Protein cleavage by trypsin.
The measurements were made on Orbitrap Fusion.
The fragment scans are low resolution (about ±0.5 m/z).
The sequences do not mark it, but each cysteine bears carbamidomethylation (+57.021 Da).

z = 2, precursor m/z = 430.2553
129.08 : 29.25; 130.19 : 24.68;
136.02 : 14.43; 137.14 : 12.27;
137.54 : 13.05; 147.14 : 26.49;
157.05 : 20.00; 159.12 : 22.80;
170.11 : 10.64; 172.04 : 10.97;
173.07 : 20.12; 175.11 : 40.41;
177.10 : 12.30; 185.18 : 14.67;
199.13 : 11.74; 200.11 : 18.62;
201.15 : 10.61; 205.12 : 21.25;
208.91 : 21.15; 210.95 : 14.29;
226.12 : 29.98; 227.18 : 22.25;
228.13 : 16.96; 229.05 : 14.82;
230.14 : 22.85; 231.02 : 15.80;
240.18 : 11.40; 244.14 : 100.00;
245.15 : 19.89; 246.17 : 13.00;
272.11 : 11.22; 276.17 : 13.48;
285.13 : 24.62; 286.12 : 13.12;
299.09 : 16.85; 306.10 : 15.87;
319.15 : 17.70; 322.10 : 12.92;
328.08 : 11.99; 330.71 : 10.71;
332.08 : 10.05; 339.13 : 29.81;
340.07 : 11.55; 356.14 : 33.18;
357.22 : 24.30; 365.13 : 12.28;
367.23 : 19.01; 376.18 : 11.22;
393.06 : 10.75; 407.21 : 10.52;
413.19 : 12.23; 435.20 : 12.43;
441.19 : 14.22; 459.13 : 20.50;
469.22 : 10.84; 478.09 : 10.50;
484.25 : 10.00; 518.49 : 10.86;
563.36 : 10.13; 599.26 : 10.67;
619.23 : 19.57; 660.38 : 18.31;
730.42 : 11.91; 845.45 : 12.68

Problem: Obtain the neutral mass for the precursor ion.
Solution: 858.496 Da, obtained as 2 × (m/z − 1.00728).

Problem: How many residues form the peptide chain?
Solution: 8 residues long.

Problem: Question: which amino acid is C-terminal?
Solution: Lysine, written K.

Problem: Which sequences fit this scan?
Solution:
- FGNIAIPK, 0.98

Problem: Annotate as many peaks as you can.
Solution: y1-H2O+ 129.08, y1+ 147.14, a2+ 177.10, b2+ 205.12, y2-H2O+ 226.12, y2+ 244.14, b3+ 319.15, y3+ 357.22

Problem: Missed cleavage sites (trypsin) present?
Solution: No missed cleavages.